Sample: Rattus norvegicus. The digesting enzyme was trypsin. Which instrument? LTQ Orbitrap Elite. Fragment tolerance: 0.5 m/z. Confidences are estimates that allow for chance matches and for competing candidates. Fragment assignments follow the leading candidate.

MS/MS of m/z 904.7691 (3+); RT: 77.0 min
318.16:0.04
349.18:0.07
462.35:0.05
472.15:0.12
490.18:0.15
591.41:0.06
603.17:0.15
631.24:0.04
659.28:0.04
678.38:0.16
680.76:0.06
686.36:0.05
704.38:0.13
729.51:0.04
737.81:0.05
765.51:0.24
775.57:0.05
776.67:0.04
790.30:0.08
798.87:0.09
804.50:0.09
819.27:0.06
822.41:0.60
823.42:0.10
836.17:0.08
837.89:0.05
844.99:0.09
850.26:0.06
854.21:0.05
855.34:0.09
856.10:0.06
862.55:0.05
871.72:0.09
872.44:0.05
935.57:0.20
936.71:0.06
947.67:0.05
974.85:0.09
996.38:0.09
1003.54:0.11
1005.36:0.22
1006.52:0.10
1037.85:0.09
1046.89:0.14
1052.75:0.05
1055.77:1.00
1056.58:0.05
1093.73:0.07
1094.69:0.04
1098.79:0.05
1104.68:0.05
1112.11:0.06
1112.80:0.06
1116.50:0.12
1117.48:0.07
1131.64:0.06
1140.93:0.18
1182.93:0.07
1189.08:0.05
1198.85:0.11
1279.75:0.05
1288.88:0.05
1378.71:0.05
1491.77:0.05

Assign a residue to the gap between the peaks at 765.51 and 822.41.
It works out to 56.90, which fits glycine (G) (residue mass 57.02).

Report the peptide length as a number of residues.
It has 25 residues.

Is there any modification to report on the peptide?
Yes (formylation on the N-terminus and carbamidomethylation on C2).

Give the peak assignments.
318.16 (b2) | 349.18 (y3) | 462.35 (y4) | 472.15 (b4-H2O) | 490.18 (b4) | 591.41 (y5) | 603.17 (b5) | 678.38 (y6) | 686.36 (b6-H2O) | 704.38 (b6) | 765.51 (y7) | 798.87 (y15++) | 804.50 (y8-H2O) | 819.27 (b7) | 822.41 (y8) | 823.42 (y8 isotope) | 844.99 (b15-H2O++) | 855.34 (y16++) | 872.44 (b8-H2O) | 935.57 (y9) | 936.71 (y9 isotope) | 947.67 (y18++) | 974.85 (b18++) | 1003.54 (b9) | 1005.36 (y19++) | 1006.52 (y10) | 1055.77 (y20++) | 1093.73 (y11) | 1094.69 (y11 isotope) | 1112.11 (y21++) | 1116.50 (b10) | 1117.48 (b10 isotope) | 1131.64 (y22-H2O++) | 1140.93 (y22++) | 1378.71 (b12) | 1491.77 (b13)

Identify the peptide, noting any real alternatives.
[+27.9949]-EC[+57.0215]DGLTDALLYVIQSALGSSEIDSK
Est. probability: 90%
Other contenders: none in contention